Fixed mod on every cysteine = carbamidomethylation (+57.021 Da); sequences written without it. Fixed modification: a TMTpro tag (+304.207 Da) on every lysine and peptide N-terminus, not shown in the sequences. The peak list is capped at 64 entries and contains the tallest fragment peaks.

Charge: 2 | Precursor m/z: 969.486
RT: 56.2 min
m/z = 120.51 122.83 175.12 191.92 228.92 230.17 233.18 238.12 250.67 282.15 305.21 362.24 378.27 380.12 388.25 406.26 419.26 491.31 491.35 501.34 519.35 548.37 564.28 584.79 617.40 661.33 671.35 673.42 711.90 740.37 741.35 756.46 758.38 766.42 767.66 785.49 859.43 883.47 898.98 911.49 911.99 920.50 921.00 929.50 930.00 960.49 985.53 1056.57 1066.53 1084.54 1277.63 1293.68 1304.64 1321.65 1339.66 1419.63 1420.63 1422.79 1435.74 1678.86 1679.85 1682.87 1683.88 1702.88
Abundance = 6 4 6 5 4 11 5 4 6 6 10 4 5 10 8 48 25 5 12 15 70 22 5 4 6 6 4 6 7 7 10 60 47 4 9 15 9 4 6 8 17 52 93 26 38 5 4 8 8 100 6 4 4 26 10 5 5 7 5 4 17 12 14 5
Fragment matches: 1084.54 is y12; 921.00 is prec-H3PO4²⁺ isotope; 519.35 is b2; 756.46 is b5-H3PO4; 920.50 is prec-H3PO4²⁺; 406.26 is b1; 758.38 is y8; 1321.65 is y15-H3PO4; 501.34 is b2-H2O; 491.35 is a2; 741.35 is y8-NH3; 305.21 is cleaved tag; 859.43 is y9; 1066.53 is y12-H2O; 740.37 is y8-H2O; 673.42 is b4; 175.12 is y1; 661.33 is y7; 1420.63 is y15 isotope; 564.28 is y6; 960.49 is prec-H2O²⁺; 378.27 is a1; 1419.63 is y15
Call: TLPGT(+79.97)PGATPPASGSSR
Probability correct: 0.99
Molecular formula: C73[13C]7H134N21[15N]2O30P; Monoisotopic mass: 1936.9580 Da; Bonds covered: 9 of 16; Protein: Dystrophia myotonica WD repeat-containing protein (Dmwd, Q08274); Position in protein: 453-469

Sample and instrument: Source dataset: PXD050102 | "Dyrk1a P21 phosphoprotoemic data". The biological material was derived from Mus musculus. Peptides were produced with trypsin as the protease. Instrument: Orbitrap Fusion (fragmentation by HCD).